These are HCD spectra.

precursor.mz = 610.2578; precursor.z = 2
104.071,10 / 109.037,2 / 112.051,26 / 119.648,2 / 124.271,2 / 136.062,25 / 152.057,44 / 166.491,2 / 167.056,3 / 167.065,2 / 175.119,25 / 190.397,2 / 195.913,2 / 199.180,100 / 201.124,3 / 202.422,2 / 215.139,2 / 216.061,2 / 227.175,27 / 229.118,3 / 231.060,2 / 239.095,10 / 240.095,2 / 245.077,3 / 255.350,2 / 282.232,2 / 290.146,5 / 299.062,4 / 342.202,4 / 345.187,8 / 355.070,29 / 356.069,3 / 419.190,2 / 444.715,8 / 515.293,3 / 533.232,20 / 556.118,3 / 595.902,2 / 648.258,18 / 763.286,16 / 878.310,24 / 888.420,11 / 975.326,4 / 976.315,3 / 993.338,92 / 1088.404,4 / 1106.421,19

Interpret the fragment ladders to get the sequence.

The neutral mass of the precursor (m/z 610.2578, 2+) is 1218.501 Da.

Here is the y series, read from the C-terminus and starting from water plus a proton (19.018):
y1 175.119: +156.101 = R
y2 290.146: +115.027 = D
y3 419.190: +129.044 = E
y4 533.232: +114.042 = N
y5 648.258: +115.026 = D
y6 763.286: +115.028 = D
y7 878.310: +115.024 = D
y8 993.338: +115.028 = D
y9 1106.421: +113.083 = L/I
MH+ - last y ion: 113.09 = L/I

b ions in order from the N-terminus, measured from a proton (1.007):
b2 227.175: +226.168 = a gap consistent with L/I + L/I
b3 342.202: +115.027 = D

Calculated mass 1218.500 Da; matched peptide LLDDDDNEDR. The steps do not tell L from I, so the letters chosen there are not shown by the ladders.

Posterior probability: 99%
Peaks accounted for: y1 = 175.119, y2 = 290.146, y3 = 419.190, y4 = 533.232, y5 = 648.258, y6 = 763.286, y7 = 878.310, y8 = 993.338, y9 = 1106.421, b2 = 227.175, b3 = 342.202, y8-H2O = 975.326, y8-NH3 = 976.315, y9-H2O = 1088.404, a2 = 199.180, LD-CO internal = 201.124, LD internal = 229.118, DD internal = 231.060, ED internal = 245.077